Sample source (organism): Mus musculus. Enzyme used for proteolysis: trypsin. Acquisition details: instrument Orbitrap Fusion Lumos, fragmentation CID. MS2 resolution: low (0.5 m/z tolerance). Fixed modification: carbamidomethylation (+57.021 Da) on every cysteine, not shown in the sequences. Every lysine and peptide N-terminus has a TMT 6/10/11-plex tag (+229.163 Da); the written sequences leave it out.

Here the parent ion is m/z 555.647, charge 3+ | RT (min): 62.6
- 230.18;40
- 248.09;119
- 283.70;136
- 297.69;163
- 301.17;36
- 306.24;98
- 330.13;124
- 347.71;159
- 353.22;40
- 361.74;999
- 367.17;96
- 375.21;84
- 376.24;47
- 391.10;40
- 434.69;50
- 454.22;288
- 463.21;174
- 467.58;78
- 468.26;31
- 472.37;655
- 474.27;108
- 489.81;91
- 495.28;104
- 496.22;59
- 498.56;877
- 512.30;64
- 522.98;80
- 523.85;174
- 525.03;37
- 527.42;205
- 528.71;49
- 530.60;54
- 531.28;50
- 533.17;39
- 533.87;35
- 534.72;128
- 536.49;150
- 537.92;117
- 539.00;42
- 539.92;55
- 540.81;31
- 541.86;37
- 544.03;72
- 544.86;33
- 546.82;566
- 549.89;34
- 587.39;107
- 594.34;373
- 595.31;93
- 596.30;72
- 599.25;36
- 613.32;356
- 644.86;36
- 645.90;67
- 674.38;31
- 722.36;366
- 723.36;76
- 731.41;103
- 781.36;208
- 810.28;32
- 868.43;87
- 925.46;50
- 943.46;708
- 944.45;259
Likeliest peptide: HQVQPDGSLVISR
Estimated confidence: near certain
Modifications: only the fixed ones
Matched intensity: 52%
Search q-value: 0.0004
Protein's organism: Mus musculus
What each peak is:
- 230.18;40 = none
- 248.09;119 = b2++
- 283.70;136 = none
- 297.69;163 = b3++
- 301.17;36 = none
- 306.24;98 = none
- 330.13;124 = none
- 347.71;159 = none
- 353.22;40 = none
- 361.74;999 = b4++
- 367.17;96 = b1
- 375.21;84 = y3
- 376.24;47 = none
- 391.10;40 = none
- 434.69;50 = none
- 454.22;288 = none
- 463.21;174 = y9-H2O++
- 467.58;78 = none
- 468.26;31 = none
- 472.37;655 = y9++
- 474.27;108 = y4
- 489.81;91 = none
- 495.28;104 = b2
- 496.22;59 = none
- 498.56;877 = none
- 512.30;64 = none
- 522.98;80 = none
- 523.85;174 = none
- 525.03;37 = none
- 527.42;205 = y10-H2O++
- 528.71;49 = none
- 530.60;54 = none
- 531.28;50 = none
- 533.17;39 = none
- 533.87;35 = none
- 534.72;128 = none
- 536.49;150 = y10++
- 537.92;117 = none
- 539.00;42 = none
- 539.92;55 = b8++
- 540.81;31 = none
- 541.86;37 = none
- 544.03;72 = none
- 544.86;33 = none
- 546.82;566 = none
- 549.89;34 = none
- 587.39;107 = y5
- 594.34;373 = b3
- 595.31;93 = b3 13C
- 596.30;72 = none
- 599.25;36 = none
- 613.32;356 = none
- 644.86;36 = none
- 645.90;67 = b10++
- 674.38;31 = y6
- 722.36;366 = b4
- 723.36;76 = b4 13C
- 731.41;103 = y7
- 781.36;208 = none
- 810.28;32 = none
- 868.43;87 = none
- 925.46;50 = y9-H2O
- 943.46;708 = y9
- 944.45;259 = y9 13C